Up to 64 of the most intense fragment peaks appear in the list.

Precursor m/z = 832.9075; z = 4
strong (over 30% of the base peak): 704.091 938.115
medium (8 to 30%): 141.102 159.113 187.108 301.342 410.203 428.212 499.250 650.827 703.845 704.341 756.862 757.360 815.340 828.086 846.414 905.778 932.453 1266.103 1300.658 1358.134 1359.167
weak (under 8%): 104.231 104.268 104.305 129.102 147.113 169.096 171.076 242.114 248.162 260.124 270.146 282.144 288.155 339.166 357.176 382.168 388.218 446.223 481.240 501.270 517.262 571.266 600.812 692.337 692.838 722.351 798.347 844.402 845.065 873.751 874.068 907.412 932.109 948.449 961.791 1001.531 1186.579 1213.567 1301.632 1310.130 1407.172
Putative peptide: SVTSAAPPSPATTHQHSLEEPSN[+0.9840]GIRESAPSGK
Posterior probability: 0.85
Precursor error: +1.2 ppm
Share of listed intensity explained: 51%
Backbone bonds with an ion: 11 of 32
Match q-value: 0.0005
Peak labels:
129.10 y(1)-H2O
147.11 y(1)
159.11 a(2)
169.10 b(2)-H2O
187.11 b(2)
242.11 int(PSG)
260.12 int(TSA)
270.15 b(3)-H2O
282.14 int(PPS)
288.16 b(3)
357.18 b(4)-H2O
388.22 y(4)
428.21 b(5)-H2O
446.22 b(5)
499.25 b(6)-H2O
501.27 y(10)²⁺
517.26 b(6)
650.83 y(13)²⁺
844.40 y(24)³⁺
905.78 y(26)³⁺
938.12 y(27)³⁺
948.45 y(18)²⁺
961.79 y(28)³⁺
1001.53 y(10)
1186.58 y(12)-NH3
1266.10 y(24)²⁺
1300.66 y(13)
1358.13 y(26)²⁺

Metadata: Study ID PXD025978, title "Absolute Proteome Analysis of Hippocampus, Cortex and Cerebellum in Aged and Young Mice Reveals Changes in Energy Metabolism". Material from Mus musculus was analysed. Recorded for this sample: strain: C57BL/10J; extract: SDS lysate, MED FASP LysC and trypsin digest. Protease: trypsin. Fragmentation: HCD; instrument: Q Exactive HF.